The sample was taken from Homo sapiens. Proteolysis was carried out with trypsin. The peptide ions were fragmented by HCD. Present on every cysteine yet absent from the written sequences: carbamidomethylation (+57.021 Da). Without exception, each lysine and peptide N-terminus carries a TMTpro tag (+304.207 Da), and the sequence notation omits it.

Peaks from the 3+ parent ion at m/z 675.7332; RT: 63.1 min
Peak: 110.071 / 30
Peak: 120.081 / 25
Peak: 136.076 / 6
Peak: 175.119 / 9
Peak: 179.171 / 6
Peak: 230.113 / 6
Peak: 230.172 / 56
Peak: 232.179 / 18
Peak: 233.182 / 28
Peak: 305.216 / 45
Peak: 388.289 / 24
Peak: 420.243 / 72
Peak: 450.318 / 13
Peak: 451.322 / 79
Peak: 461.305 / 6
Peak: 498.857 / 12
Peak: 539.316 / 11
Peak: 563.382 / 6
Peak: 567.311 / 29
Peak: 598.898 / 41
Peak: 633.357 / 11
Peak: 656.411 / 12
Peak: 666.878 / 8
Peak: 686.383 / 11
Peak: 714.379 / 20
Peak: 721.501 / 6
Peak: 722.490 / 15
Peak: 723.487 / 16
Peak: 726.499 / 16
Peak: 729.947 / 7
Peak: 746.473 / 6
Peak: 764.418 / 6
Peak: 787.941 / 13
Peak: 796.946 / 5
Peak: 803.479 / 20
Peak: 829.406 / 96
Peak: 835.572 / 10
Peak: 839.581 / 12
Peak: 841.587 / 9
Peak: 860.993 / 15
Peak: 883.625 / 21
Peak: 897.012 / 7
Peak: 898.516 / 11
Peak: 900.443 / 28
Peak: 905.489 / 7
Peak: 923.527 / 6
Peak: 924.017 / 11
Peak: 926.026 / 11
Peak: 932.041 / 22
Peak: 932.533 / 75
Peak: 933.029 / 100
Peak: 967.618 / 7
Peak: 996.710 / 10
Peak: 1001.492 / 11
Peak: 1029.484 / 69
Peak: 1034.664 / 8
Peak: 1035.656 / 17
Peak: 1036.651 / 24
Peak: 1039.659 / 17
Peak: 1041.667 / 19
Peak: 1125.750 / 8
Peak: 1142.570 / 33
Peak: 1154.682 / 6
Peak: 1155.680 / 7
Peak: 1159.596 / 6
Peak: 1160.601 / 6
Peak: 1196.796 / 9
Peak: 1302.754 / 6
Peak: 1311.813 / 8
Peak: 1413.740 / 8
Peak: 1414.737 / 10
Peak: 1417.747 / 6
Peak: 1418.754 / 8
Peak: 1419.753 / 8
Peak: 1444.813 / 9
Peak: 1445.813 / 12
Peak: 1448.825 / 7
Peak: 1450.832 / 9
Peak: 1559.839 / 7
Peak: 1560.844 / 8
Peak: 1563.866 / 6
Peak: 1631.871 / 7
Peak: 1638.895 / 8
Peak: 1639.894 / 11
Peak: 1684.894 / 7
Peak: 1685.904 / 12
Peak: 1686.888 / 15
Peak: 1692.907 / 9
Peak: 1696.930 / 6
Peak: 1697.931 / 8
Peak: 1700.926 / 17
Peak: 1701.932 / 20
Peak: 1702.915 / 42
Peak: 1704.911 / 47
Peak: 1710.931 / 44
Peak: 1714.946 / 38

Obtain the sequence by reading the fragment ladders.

Charge 3+ and m/z 675.7332 put the neutral mass of the precursor at 2024.178 Da.

Stepping through the y ions from the C-terminus, beginning from water plus a proton (19.018):
y1 451.322: +432.304 = K(+304.21)
y2 883.625: +432.303 = K(+304.21)
y3 996.710: +113.085 = L/I
y4 1125.750: +129.040 = E
y5 1196.796: +71.046 = A
y6 1311.813: +115.017 = D
The whole peptide (MH+) lies 713.37 above the last y ion, matching a gap, left open

Take a proton (1.007) as the start and read the b series from the N-terminus:
b1 420.243: +419.236 = D with the terminal +304.21
b2 567.311: +147.068 = F
b3 714.379: +147.068 = F
b4 829.406: +115.027 = D
b5 900.443: +71.037 = A
b6 1029.484: +129.041 = E
b7 1142.570: +113.086 = L/I
How far from the last b ion to MH+ minus water? 864.60 = maybe K(+304.21) + K(+304.21)

Peptide match DFFDAEIKK; calc. mass 2024.176 Da. The ladders do not distinguish L from I.

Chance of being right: 99%
Interpreted peaks:
mz,ion
120.081,imm F
305.216,tag ion
420.243,b1
451.322,y1
498.857,y3²⁺
539.316,a2
563.382,y4²⁺
567.311,b2
598.898,y5²⁺
656.411,y6²⁺
686.383,a3
714.379,b3
729.947,y7²⁺
746.473,int AEIK
787.941,b8²⁺
803.479,y8²⁺
829.406,b4
883.625,y2
900.443,b5
996.710,y3
1001.492,a6
1029.484,b6
1125.750,y4
1142.570,b7
1196.796,y5
1311.813,y6